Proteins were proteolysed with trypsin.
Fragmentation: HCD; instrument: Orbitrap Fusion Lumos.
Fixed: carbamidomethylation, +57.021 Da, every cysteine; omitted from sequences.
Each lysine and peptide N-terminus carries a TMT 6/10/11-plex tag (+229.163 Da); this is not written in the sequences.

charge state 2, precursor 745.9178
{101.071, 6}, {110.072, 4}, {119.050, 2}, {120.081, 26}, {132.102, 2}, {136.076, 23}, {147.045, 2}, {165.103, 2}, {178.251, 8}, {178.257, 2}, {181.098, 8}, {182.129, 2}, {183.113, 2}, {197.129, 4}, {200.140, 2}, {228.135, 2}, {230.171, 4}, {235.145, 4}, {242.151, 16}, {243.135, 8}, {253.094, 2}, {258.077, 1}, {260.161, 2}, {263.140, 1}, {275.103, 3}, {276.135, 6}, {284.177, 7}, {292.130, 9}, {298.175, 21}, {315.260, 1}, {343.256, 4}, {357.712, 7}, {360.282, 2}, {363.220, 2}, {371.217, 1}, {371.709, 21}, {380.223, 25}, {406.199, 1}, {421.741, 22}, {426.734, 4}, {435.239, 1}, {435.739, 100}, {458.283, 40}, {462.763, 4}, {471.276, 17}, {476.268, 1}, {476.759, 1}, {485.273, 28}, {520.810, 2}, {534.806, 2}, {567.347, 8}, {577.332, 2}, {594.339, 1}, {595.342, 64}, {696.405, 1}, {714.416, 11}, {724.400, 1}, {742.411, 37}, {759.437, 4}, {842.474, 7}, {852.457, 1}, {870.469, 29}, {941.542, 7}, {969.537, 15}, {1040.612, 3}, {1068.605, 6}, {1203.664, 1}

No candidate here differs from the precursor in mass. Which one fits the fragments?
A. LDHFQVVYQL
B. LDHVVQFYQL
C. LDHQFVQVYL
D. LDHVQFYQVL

Select A (LDHFQVVYQL). The matched b and y ions number 12 for A, 7 for B, 8 for C and 6 for D.

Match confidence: 99%
Assignments: 435.739 (b5^2+) | 595.342 (b3) | 458.283 (b2) | 742.411 (b4) | 870.469 (b5) | 485.273 (b6^2+) | 120.081 (imm(F)) | 136.076 (imm(Y)) | 242.151 (y2-H2O) | 969.537 (b6) | 714.416 (a4) | 292.130 (int(YQ)) | 567.347 (a3) | 243.135 (y2-NH3) | 941.542 (a6) | 842.474 (a5) | 101.071 (imm(Q)) | 1068.605 (b7) | 276.135 (int(FQ)) | 426.734 (b5-H2O^2+) | 110.072 (imm(H)) | 235.145 (int(VY-CO)) | 343.256 (b1) | 230.171 (tag ion) | 1040.612 (a7) | 534.806 (b7^2+) | 260.161 (y2) | 577.332 (b3-H2O) | 228.135 (int(QV)) | 132.102 (y1) | 200.140 (int(QV-CO)) | 253.094 (int(DH)) | 263.140 (int(VY)) | 315.260 (a1) | 852.457 (b5-H2O) | 406.199 (y3-NH3) | 476.759 (b6-NH3^2+) | 476.268 (b6-H2O^2+) | 724.400 (b4-H2O)